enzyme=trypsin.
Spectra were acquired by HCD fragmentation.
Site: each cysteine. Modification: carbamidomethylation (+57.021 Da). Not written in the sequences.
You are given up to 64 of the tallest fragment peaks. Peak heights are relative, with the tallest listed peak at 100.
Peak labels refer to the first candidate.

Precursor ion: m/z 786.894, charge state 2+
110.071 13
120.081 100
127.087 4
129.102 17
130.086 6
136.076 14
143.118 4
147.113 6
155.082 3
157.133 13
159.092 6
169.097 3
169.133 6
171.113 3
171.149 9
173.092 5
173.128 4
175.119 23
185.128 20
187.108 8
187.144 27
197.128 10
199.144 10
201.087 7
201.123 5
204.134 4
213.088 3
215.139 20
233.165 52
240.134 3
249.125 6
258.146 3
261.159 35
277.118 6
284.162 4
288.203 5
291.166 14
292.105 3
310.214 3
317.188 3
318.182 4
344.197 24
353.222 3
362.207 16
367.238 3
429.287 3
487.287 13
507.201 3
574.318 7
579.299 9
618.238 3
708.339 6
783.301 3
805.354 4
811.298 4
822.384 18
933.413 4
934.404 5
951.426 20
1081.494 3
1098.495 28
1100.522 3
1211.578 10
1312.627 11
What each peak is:
imm(H): 110.071
imm(F): 120.081
y1: 175.119
int LT-CO: 187.144
int LT-H2O: 197.128
int LT: 215.139
a2: 233.165
int FE-CO: 249.125
b2: 261.159
int FE: 277.118
y2: 288.203
int N[Ammonia-loss]GH: 292.105
b3-H2O: 344.197
b3: 362.207
y5: 579.299
y6: 708.339
y7-NH3: 805.354
y7: 822.384
y8-H2O: 933.413
y8-NH3: 934.404
y8: 951.426
y9: 1098.495
y10: 1211.578
y11: 1312.627
Assignment: FLTLFENEN[Ammonia-loss]GHIR
Certainty: 70%
Other possibilities: anything else 30%